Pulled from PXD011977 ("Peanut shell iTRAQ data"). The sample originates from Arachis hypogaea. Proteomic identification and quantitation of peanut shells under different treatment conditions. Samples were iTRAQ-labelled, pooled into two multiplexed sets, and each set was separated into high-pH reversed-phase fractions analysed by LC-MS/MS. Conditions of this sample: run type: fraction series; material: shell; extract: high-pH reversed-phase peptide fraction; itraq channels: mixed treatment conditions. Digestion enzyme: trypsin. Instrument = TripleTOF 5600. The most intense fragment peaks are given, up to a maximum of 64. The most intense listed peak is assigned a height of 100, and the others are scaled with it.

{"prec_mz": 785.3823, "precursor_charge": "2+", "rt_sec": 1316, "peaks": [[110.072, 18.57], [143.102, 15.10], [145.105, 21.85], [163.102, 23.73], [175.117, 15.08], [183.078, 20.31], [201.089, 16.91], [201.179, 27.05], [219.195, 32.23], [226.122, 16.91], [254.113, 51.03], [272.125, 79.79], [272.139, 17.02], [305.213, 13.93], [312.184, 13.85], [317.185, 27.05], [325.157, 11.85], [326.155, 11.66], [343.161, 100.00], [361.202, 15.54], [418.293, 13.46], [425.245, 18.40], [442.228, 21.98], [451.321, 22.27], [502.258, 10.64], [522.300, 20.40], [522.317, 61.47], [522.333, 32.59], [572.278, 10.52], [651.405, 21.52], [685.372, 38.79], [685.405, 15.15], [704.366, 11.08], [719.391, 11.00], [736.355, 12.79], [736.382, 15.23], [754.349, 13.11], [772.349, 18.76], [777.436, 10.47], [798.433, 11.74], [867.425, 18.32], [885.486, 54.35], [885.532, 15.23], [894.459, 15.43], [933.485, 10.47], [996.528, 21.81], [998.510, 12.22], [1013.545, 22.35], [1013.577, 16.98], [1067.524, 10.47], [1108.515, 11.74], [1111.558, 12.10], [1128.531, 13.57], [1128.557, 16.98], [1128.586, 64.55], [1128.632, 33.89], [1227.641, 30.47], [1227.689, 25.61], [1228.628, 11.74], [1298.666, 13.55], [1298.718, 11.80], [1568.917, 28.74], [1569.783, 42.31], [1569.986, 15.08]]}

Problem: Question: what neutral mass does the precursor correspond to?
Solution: With 1.00728 as the proton mass, (m/z − 1.00728) × 2 = 1568.750 Da.

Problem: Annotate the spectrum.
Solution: y1 +R (175.117), y2 +H (312.184), y3 +L (425.245), y4 +P (522.317), y5 +Y (685.372), y6 +L (798.433), y7 +S (885.486), y8 +Q (1013.545), y9 +D (1128.586), y10 +V (1227.641), y11 +A (1298.666), b2 +[Acetyl]-GT (201.089), b3 +A (272.125), b4 +A (343.161), b5 +V (442.228), b8 +DQS (772.349), y8-NH3 (996.528), y9-NH3 (1111.558), b2-H2O (183.078), b3-H2O (254.113), b4-H2O (325.157), b8-H2O (754.349), b9-H2O (867.425), b11-NH3 (1128.531), p (1569.783), H immonium (110.072), y10 iso1 (1228.628)

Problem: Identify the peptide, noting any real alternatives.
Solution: [Acetyl]-GTAAVDQSLYPLHR - 0.99